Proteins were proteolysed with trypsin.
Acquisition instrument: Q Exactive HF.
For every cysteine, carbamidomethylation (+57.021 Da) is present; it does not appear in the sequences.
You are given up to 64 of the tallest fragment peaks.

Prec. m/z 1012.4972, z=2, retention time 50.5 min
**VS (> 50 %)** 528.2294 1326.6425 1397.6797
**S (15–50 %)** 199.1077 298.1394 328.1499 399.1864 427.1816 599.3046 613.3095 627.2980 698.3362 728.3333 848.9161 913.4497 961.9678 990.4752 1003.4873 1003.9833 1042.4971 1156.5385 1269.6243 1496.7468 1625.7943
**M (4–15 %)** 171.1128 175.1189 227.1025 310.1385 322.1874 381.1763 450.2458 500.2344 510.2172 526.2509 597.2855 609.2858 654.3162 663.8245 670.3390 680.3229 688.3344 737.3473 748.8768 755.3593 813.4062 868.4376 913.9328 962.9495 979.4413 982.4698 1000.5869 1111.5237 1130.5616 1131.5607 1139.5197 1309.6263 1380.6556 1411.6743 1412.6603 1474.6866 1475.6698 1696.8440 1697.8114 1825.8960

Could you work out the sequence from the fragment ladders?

Charge 2+ and m/z 1012.4972 put the neutral mass of the precursor at 2022.980 Da.

y series (read from the C-terminus; start 19.018, water plus a proton):
y1 175.1189: +156.1011 = R
y2 322.1874: +147.0685 = F
y3 450.2458: +128.0584 = Q
y4 613.3095: +163.0637 = Y
y5 728.3333: +115.0238 = D
y7 913.4497: +185.1164 = a gap that could be G + K
y8 1042.4971: +129.0474 = E
y9 1156.5385: +114.0414 = N
y10 1269.6243: +113.0858 = L/I
y11 1326.6425: +57.0182 = G
y12 1397.6797: +71.0372 = A
y13 1496.7468: +99.0671 = V
y14 1625.7943: +129.0475 = E
y15 1696.8440: +71.0497 = A
Subtract the last y ion from the whole peptide (MH+): 327.14 = a stretch of undetermined residues

Start at 1.007 (a proton) and follow the b series from the N-terminus:
b2 199.1077: +198.1004 = a gap that could be P + T
b3 328.1499: +129.0422 = E
b4 399.1864: +71.0365 = A
b5 528.2294: +129.0430 = E
b6 627.2980: +99.0686 = V
b7 698.3362: +71.0382 = A
b8 755.3593: +57.0231 = G
b9 868.4376: +113.0783 = L/I
b11 1111.5237: +243.0861 = a gap that could be D + Q, or E + N, or G + W
b? 1411.6743: +300.1506 = a stretch of undetermined residues

Combined: <gap 198.1004>EAEVAGLNE<gap 185.1164>DYQFR. These steps give only the mass of each gap. L stands for leucine or isoleucine, which have the same mass.

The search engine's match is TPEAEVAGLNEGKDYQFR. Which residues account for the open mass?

198.1004 = TP (calculated 198.100)
185.1164 = GK (calculated 185.116)
The whole peptide comes to 2022.965 Da, against 2022.980 measured.

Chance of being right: 90%
Fragment ions:
m/z 171.1128: a(2)
m/z 175.1189: y(1)
m/z 199.1077: b(2)
m/z 227.1025: internal-PE
m/z 298.1394: internal-PEA
m/z 310.1385: b(3)-H2O
m/z 322.1874: y(2)
m/z 328.1499: b(3)
m/z 381.1763: b(4)-H2O
m/z 399.1864: b(4)
m/z 427.1816: internal-PEAE
m/z 450.2458: y(3)
m/z 500.2344: a(5)
m/z 510.2172: b(5)-H2O
m/z 526.2509: internal-PEAEV
m/z 528.2294: b(5)
m/z 597.2855: internal-PEAEVA
m/z 599.3046: a(6)
m/z 609.2858: b(6)-H2O
m/z 613.3095: y(4)
m/z 627.2980: b(6)
m/z 663.8245: y(11)++
m/z 670.3390: a(7)
m/z 680.3229: b(7)-H2O
m/z 698.3362: b(7)
m/z 728.3333: y(5)
m/z 737.3473: b(8)-H2O
m/z 748.8768: y(13)++
m/z 755.3593: b(8)
m/z 813.4062: y(14)++
m/z 848.9161: y(15)++
m/z 868.4376: b(9)
m/z 913.4497: y(7)
m/z 961.9678: y(17)++
m/z 1003.4873: p-H2O++
m/z 1003.9833: p-NH3++
m/z 1042.4971: y(8)
m/z 1111.5237: b(11)
m/z 1139.5197: y(9)-NH3
m/z 1156.5385: y(9)
m/z 1269.6243: y(10)
m/z 1309.6263: y(11)-NH3
m/z 1326.6425: y(11)
m/z 1380.6556: y(12)-NH3
m/z 1397.6797: y(12)
m/z 1411.6743: b(14)
m/z 1496.7468: y(13)
m/z 1625.7943: y(14)
m/z 1696.8440: y(15)